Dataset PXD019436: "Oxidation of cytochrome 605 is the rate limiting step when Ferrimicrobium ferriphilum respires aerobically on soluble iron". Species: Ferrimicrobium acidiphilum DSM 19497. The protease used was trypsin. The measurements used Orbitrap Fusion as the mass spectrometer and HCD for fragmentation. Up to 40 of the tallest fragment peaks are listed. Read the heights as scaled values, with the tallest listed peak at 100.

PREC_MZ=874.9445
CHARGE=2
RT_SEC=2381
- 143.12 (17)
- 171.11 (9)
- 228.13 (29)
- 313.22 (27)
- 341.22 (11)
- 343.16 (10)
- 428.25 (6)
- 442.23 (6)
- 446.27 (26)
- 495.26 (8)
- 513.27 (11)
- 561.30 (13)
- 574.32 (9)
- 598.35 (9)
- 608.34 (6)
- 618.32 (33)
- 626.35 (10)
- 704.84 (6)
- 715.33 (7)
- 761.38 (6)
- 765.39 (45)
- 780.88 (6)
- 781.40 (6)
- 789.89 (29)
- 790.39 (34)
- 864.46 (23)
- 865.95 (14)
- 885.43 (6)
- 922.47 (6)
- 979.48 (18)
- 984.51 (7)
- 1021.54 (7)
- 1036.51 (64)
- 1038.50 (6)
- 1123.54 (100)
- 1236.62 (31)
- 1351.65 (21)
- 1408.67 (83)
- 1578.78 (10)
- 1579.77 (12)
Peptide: AVGIGDLSGDVFGN(+0.98)GTLR
Confidence in the match: confident, 99%
Other candidates: none
Monoisotopic mass: 1747.8741 Da
Mass error: +0.2 ppm
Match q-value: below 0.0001
Source protein: NAD-specific glutamate dehydrogenase (gdhB, A0A0D8FYP6)
Precursor neutral mass: 1747.874 Da
Annotated peaks: 446.27 is y4 | 561.30 is y5 | 618.32 is y6 | 765.39 is y7 | 864.46 is y8 | 979.48 is y9 | 1036.51 is y10 | 1123.54 is y11 | 1236.62 is y12 | 1351.65 is y13 | 1408.67 is y14 | 704.84 is y14^2+ | 761.38 is y15^2+ | 1578.78 is y16 | 789.89 is y16^2+ | 171.11 is b2 | 228.13 is b3 | 341.22 is b4 | 513.27 is b6 | 626.35 is b7 | 885.43 is b10 | 984.51 is b11 | 780.88 is y16-H2O^2+ | 495.26 is b6-H2O | 608.34 is b7-H2O | 143.12 is a2 | 313.22 is a4 | 598.35 is a7 | 865.95 is parent-H2O^2+ | 343.16 is internal-GIGD | 790.39 is y16^2+ isotope | 1579.77 is y16 isotope